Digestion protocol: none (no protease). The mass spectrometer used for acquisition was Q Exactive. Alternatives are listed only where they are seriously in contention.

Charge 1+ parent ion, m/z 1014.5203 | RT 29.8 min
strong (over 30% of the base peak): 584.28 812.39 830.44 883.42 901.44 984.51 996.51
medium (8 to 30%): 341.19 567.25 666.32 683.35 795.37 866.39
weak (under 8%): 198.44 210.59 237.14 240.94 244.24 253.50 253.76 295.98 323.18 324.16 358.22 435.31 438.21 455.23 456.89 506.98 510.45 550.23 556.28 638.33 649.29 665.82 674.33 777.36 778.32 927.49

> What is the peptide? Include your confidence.
SPRNEVEAL
Confidence: near certain, 99%

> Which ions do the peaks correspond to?
341.19 is b_3, 438.21 is b_4-NH3, 455.23 is b_4, 556.28 is a_5, 567.25 is b_5-NH3, 584.28 is b_5, 666.32 is b_6-NH3, 674.33 is y_6, 683.35 is b_6, 795.37 is b_7-NH3, 812.39 is b_7, 830.44 is y_7, 866.39 is b_8-NH3, 883.42 is b_8, 927.49 is y_8, 996.51 is p-H2O

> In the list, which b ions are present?
b3, b4, b5, b6, b7 and b8.

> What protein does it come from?
Rab GTPase-activating protein 1-like (RABGAP1L, Q5R372), residues 144 to 152.